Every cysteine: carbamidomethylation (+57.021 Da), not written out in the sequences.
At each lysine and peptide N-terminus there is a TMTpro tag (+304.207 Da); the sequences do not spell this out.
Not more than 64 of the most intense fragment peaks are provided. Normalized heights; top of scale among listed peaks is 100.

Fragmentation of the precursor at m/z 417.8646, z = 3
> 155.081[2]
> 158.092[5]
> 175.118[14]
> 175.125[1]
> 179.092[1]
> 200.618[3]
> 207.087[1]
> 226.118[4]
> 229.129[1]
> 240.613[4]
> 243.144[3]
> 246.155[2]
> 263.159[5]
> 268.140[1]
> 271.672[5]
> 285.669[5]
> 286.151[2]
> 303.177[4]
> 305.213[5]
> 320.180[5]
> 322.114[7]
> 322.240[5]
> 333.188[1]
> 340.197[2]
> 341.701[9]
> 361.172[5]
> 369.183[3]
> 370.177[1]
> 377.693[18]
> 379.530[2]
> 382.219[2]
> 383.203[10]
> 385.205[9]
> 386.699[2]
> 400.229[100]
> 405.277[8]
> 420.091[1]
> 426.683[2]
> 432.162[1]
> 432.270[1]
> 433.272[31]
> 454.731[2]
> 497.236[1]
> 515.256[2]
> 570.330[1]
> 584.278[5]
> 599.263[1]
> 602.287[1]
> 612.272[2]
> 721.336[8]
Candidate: QHS(ph)DPGAR (very high, 99%)
Modified residues: phosphorylation on S3; Theoretical neutral mass: 1250.5730 Da; Explained intensity: 80%; Bonds covered: 7 of 7; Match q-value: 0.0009; From protein: Voltage-dependent calcium channel beta subunit-associated regulatory protein (CBARP, Q8N350); Position in protein: 586-593; Species: Homo sapiens; Precursor neutral mass: 1250.572 Da; Order not shown by the fragments: none
Annotated peaks: 155.081 is internal PG, 158.092 is y1-NH3+, 175.118 is y1+, 200.618 is y4++, 226.118 is internal PGA, 229.129 is y2-NH3+, 246.155 is y2+, 285.669 is b2++, 286.151 is y3-NH3+, 303.177 is y3+, 305.213 is intact tag, 320.180 is b3-H3PO4++, 361.172 is y7-H3PO4++, 377.693 is b4-H3PO4++, 382.219 is y4-H2O+, 383.203 is y4-NH3+, 385.205 is prec-H3PO4+++, 400.229 is y4+, 405.277 is a1+, 420.091 is internal HS(ph)D, 426.683 is b4++, 433.272 is b1+, 454.731 is b6-H3PO4++, 515.256 is y5+, 570.330 is b2+, 584.278 is y6-H3PO4+, 721.336 is y7-H3PO4+

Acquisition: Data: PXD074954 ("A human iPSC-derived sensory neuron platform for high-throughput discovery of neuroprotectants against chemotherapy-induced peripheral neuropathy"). Organism of origin: Homo sapiens. The sample: run type: fraction series; extract: Fe-NTA phosphopeptide enrichment; fraction: 8. Proteolysis: trypsin. Instrument used: Orbitrap Ascend. Fragmentation used: HCD.